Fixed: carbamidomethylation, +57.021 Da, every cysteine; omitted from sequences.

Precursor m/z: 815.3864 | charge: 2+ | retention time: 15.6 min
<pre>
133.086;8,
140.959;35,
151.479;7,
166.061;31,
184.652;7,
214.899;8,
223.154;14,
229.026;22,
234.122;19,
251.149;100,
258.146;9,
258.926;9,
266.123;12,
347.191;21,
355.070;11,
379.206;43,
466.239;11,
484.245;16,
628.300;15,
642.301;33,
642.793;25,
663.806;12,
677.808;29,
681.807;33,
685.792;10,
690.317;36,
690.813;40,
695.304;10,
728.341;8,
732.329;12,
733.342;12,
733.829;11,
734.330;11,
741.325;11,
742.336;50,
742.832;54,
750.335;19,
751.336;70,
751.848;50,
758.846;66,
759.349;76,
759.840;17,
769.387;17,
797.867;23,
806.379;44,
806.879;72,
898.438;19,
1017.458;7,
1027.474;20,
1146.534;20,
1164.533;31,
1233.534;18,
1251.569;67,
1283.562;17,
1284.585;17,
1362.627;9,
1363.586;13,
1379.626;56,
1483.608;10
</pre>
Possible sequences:
#1 LHQSHEEREHAEK: 0.99
Modified residues: none
Formula: C67H104N24O24
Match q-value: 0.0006
Taxon: Homo sapiens
Order not fixed by the main ion series: R8-E9
Fragment annotation: 251.149 [b2], 759.349 [y12++ iso1], 806.879 [p-NH3++], 1251.569 [y10], 758.846 [y12++], 1379.626 [y11], 742.832 [b12++ iso1], 742.336 [b12++], 806.379 [p-H2O++], 379.206 [b3], 690.813 [y11++ iso1], 690.317 [y11++], 642.301 [b10++], 681.807 [y11-NH3++], 1164.533 [y9], 677.808 [b11++], 347.191 [y3], 1027.474 [y8], 1146.534 [b9], 898.438 [y7], 750.335 [y12-NH3++], 769.387 [y6], 484.245 [y4], 223.154 [a2], 266.123 [HQ internal], 734.330 [b12-NH3++ iso1], 466.239 [b4], 733.829 [b12-NH3++], 258.146 [y2-H2O]

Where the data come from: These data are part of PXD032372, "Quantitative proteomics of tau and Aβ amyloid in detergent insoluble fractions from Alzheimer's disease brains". The sample was taken from Homo sapiens. Experimental condition: material: frontal cortex; clinical group: Alzheimer's disease. Digestion: trypsin. The measurements used Orbitrap Eclipse as the mass spectrometer and HCD for fragmentation.